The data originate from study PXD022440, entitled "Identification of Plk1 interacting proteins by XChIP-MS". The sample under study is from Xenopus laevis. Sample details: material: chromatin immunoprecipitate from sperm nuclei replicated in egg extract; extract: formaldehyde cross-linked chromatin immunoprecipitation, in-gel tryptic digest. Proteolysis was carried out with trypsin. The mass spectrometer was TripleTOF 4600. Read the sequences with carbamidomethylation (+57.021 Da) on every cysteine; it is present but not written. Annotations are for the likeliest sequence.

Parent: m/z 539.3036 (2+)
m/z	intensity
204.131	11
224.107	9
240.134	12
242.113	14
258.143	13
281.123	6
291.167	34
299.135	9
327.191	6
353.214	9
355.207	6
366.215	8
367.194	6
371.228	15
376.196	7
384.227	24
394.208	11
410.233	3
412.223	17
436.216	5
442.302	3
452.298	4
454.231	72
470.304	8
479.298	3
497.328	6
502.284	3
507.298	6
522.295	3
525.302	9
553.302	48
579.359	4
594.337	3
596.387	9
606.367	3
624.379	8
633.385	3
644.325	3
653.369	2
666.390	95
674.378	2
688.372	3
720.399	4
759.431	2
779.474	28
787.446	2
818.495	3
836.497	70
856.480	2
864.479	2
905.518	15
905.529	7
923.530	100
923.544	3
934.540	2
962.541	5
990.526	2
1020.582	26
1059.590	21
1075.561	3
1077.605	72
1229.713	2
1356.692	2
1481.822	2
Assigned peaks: 204.131 = y2; 224.107 = b3-H2O; 242.113 = b3; 281.123 = b4-H2O; 291.167 = y3; 299.135 = b4; 384.227 = a5; 394.208 = b5-H2O; 410.233 = y8-NH3++; 412.223 = b5; 436.216 = y4-H2O; 454.231 = y4; 502.284 = y10-NH3++; 507.298 = b6-H2O; 525.302 = b6; 553.302 = y5; 606.367 = b7-H2O; 624.379 = b7; 666.390 = y6; 779.474 = y7; 787.446 = b8; 818.495 = y8-H2O; 836.497 = y8; 856.480 = b9-H2O; 905.518 = y9-H2O; 923.530 = y9; 1020.582 = y10; 1077.605 = prec
Best hit: GPSGLLVYSGK
Certainty: 99%
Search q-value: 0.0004 | Protein match: NADH-cytochrome b5 reductase (cyb5r3.L, Q7ZX29) | Protein positions: 144-154 | Taxon: Xenopus laevis | Observed mass: 1076.593 Da | Order not fixed by the main ion series: G10-K11